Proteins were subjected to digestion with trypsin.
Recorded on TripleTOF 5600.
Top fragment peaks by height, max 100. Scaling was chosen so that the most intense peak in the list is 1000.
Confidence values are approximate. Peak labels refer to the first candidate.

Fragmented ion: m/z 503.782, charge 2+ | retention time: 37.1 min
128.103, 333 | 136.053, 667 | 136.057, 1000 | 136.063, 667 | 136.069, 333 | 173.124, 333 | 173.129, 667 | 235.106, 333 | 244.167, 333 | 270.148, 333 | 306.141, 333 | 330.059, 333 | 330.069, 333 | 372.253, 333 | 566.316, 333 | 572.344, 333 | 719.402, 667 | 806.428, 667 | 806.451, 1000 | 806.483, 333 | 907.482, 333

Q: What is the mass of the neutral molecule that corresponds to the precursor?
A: 1005.549 Da, calculated as (m/z − 1.00728) × 2.

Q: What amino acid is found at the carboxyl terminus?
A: Lysine, symbol K.

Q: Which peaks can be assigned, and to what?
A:
ion	m/z
y2	244.167
y5	572.344
y6	719.402
y7	806.451
y8	907.482
b3-H2O	270.148
a2	173.129

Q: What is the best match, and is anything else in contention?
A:
* VTSFAEKPK	0.99

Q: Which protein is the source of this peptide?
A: Glucose-1-phosphate adenylyltransferase (CHLRE_13g567950v5, A0A2K3CZF3), residues 254 to 262.